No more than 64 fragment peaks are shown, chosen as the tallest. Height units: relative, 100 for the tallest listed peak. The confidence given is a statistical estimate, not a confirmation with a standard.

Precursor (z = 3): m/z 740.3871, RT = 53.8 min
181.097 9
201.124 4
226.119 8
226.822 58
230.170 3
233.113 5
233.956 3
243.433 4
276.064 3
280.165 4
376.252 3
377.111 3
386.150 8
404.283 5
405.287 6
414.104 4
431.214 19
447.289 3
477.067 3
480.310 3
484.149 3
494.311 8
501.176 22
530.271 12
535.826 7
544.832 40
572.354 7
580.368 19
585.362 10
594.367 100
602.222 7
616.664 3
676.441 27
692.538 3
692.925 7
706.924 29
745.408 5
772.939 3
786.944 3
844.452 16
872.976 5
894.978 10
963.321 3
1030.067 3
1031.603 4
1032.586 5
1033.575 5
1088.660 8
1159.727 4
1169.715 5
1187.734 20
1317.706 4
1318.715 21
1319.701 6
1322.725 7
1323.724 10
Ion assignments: 594.367: b5 2+, 544.832: b4 2+, 706.924: b7 2+, 501.176: internal PQC[Carbamidomethyl]D, 1187.734: b5, 431.214: y4, 844.452: b9 2+, 585.362: b5-H2O 2+, 894.978: b10 2+, 226.119: internal PQ, 1088.660: b4, 494.311: b3 2+, 386.150: internal PQC[Carbamidomethyl], 602.222: internal PQC[Carbamidomethyl]DT, 535.826: b4-H2O 2+, 1169.715: b5-H2O, 233.113: y2, 1159.727: a5, 201.124: internal TV, 786.944: b8 2+, 377.111: internal C[Carbamidomethyl]DT, 276.064: internal C[Carbamidomethyl]D
Top hit: [TMTpro]-K[TMTpro]SYTVPQC[Carbamidomethyl]DTPTVD
Certainty: high, 99%
Chemical formula: C84[13C]14H157N19[15N]4O32S | Mass error: -1.9 ppm | Organism: Bdellovibrio bacteriovorus

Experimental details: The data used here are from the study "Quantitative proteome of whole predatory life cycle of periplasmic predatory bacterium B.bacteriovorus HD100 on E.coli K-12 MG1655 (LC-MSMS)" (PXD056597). Taxon: Bdellovibrio bacteriovorus HD100. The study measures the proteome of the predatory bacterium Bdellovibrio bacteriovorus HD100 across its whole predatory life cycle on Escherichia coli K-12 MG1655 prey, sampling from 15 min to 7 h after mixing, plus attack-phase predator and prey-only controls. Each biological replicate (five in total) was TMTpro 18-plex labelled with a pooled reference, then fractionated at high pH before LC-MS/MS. Conditions of this sample: strain: HD100 and K-12 MG1655; material: cell pellet; genotype: wild type; medium: Ca/HEPES buffer. Protease for the digest: trypsin. The mass spectrometer used for acquisition was Orbitrap Fusion Lumos.